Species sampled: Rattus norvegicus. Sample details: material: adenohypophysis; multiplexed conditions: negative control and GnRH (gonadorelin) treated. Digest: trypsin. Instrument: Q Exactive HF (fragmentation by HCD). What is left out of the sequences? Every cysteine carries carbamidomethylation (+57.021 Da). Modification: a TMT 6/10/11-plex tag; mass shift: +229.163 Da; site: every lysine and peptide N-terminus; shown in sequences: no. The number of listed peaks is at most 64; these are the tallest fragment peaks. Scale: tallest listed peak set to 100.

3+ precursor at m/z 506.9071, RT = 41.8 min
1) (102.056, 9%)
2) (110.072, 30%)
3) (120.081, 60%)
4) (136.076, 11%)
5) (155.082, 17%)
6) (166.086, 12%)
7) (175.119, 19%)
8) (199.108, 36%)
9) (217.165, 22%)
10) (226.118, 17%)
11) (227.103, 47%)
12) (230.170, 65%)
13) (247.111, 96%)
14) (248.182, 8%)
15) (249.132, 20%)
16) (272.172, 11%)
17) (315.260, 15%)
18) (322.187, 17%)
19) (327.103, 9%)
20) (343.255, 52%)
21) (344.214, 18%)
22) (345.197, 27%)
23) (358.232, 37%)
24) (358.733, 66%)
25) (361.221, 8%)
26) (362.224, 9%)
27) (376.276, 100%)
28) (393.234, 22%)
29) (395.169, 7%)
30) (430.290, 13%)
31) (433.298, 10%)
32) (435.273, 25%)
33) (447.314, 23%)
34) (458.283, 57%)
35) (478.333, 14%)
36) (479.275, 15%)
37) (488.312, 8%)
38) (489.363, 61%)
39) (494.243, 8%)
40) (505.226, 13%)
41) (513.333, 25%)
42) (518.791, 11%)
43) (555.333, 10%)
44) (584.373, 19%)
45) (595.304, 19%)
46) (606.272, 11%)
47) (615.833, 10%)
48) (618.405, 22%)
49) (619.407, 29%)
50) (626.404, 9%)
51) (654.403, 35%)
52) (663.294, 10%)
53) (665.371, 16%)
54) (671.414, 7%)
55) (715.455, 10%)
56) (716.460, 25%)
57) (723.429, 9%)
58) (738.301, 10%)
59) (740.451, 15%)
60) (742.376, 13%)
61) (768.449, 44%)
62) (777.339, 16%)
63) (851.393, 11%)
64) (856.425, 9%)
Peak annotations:
175.119 y1
322.187 y2
435.273 y3
595.304 y4
742.376 y5
856.425 y6
345.197 b1
505.226 b2
606.272 b3
663.294 b4
777.339 b5
120.081 imm F
230.170 tag ion
Ranking:
- DCTGNFCLFR - 0.99
Elemental formula: C62[13C]4H100N17[15N]O19S2; Monoisotopic mass: 1517.6958 Da; Precursor mass error: +2.4 ppm; Intensity explained: 20%; Neutral mass: 1517.699 Da